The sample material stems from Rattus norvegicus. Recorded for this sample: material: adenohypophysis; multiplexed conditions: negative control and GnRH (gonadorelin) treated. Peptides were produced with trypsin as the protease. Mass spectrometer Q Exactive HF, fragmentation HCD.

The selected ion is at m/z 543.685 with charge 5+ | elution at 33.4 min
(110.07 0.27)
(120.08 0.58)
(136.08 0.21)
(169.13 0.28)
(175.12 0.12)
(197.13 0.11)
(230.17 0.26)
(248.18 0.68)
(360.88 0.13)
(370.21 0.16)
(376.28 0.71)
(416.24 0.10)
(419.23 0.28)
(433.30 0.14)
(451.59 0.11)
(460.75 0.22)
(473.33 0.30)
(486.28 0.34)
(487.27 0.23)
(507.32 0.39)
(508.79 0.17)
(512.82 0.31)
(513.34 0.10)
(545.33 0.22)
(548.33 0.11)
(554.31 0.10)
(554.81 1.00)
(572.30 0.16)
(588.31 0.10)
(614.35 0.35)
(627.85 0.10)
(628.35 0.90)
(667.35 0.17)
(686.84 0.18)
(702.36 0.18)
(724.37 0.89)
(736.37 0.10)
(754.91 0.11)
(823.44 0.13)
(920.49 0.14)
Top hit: [+229.1629]-EQADYC[+57.0215]VSHMK[+229.1629]PYVDGK[+229.1629]
Match probability: 0.90
Modified residues: a TMT 6/10/11-plex tag on the N-terminus, carbamidomethylation on C6, a TMT 6/10/11-plex tag on K11 and a TMT 6/10/11-plex tag on K17
Formula: C111[13C]12H191N26[15N]3O35S2
Monoisotopic mass: 2713.3812 Da
Matched intensity: 17%
Order taken from the database: E1-Q2, A3-V14
Assignments:
376.28: y1
433.30: y2
548.33: y3
487.27: b2
110.07: imm(H)
136.08: imm(Y)
230.17: tag ion